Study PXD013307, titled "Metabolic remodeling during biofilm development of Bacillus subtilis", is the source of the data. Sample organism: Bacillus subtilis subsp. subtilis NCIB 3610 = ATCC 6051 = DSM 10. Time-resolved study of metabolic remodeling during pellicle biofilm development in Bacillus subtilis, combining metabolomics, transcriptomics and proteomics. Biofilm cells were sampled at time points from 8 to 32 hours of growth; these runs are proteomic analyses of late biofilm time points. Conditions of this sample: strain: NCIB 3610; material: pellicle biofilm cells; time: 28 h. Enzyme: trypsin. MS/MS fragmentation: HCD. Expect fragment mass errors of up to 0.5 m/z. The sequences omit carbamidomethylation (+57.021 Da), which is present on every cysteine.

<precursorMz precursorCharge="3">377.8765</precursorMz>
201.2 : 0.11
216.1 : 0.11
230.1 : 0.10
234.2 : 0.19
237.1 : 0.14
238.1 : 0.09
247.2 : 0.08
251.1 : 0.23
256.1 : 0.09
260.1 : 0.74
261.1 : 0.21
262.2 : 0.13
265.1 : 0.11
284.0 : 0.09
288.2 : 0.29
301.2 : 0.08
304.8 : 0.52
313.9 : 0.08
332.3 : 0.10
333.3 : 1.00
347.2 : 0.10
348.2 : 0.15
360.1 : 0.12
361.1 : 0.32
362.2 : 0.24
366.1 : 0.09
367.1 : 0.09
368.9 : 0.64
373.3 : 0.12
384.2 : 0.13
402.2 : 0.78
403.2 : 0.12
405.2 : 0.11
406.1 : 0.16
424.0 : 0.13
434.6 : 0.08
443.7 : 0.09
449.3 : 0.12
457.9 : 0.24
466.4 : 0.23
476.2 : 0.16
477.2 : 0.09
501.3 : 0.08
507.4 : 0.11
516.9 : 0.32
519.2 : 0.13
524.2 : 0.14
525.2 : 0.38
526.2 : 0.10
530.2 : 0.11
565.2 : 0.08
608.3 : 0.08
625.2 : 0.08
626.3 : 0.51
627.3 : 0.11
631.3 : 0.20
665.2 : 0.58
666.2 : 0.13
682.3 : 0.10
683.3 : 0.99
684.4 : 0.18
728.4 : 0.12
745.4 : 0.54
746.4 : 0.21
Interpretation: VTWNTKPASK [firm]
Modified residues: none
Chemical formula: C51H82N14O15
Calculated monoisotopic mass: 1130.6084 Da
Precursor error: -0.7 ppm
Matched intensity: 23%
Backbone bonds with an ion: 7 of 9
Protein's organism: Bacillus subtilis
Residues whose order the peaks leave open: P7-A8, S9-K10
Peak assignments: 201.2 b2+, 216.1 y2-H2O+, 234.2 y2+, 373.3 y7++, 384.2 y4-H2O+, 402.2 y4+, 403.2 y4+ isotope, 466.4 y8++, 501.3 b4+, 516.9 y9++, 530.2 y5+, 631.3 y6+, 745.4 y7+, 746.4 y7+ isotope